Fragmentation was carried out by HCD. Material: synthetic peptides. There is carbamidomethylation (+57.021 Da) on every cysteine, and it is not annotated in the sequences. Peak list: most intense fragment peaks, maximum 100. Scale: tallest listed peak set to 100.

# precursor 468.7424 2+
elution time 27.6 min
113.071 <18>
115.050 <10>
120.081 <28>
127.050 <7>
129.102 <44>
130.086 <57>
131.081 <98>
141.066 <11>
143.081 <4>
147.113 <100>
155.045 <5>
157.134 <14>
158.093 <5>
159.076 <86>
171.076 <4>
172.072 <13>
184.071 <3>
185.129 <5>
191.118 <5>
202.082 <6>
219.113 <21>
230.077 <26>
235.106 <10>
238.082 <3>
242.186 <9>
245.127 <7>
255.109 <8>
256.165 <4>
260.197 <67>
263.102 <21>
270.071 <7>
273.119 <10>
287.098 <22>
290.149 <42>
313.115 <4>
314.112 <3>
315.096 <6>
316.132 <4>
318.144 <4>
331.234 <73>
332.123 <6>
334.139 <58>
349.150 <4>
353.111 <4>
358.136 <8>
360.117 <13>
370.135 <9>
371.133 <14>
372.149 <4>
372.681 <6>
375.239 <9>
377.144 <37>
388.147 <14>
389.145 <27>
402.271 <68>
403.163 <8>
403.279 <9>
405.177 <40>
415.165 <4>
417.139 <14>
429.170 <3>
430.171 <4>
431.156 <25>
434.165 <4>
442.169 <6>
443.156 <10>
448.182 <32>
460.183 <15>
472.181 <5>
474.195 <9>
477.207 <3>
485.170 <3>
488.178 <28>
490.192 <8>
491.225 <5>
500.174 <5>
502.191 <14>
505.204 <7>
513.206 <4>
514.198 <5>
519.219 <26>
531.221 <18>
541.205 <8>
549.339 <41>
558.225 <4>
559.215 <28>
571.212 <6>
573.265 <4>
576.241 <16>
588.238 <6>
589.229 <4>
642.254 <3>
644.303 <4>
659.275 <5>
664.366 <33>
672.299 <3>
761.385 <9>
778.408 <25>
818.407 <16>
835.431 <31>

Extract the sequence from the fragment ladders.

Given a precursor m/z of 468.7424 and a charge of 2+, the neutral mass equals 935.470 Da.

From a start of water plus a proton (19.018), the y ions read from the C-terminal end:
y1 147.113: +128.095 = K
y2 260.197: +113.084 = L/I
y3 331.234: +71.037 = A
y4 402.271: +71.037 = A
y5 549.339: +147.068 = F
y6 664.366: +115.027 = D
y7 778.408: +114.042 = N
y8 835.431: +57.023 = G
Taking the last y ion from MH+ leaves 101.05 = T

We read the b series from the N-terminus, starting from a proton (1.007):
b2 159.076: +158.069 = a gap (could be A + S, or G + T, in either order)
b3 273.119: +114.043 = N
b4 388.147: +115.028 = D

The peptide matched here is TGNDFAAIK; its mass is calculated as 935.471 Da. Note that the steps do not separate L from I.

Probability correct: 99%
Fragment ions: 120.081 Imm-F, 129.102 y1-H2O, 130.086 y1-NH3, 131.081 a2, 141.066 b2-H2O, 143.081 int(AA), 147.113 y1, 157.134 int(AI-CO), 159.076 b2, 172.072 int(GN), 185.129 int(AI), 191.118 int(FA-CO), 202.082 int(ND-CO), 219.113 int(FA), 230.077 int(ND), 235.106 int(DF-CO), 242.186 y2-H2O, 245.127 a3, 255.109 b3-H2O, 256.165 int(AAI), 260.197 y2, 263.102 int(DF), 273.119 b3, 287.098 int(GND), 290.149 int(FAA), 331.234 y3, 334.139 int(DFA), 370.135 b4-H2O, 377.144 int(NDF), 388.147 b4, 402.271 y4, 405.177 int(DFAA), 434.165 int(GNDF), 448.182 int(NDFA), 549.339 y5, 588.238 b6-H2O, 589.229 b6-NH3, 659.275 b7-H2O, 664.366 y6, 761.385 y7-NH3, 778.408 y7, 818.407 y8-NH3, 835.431 y8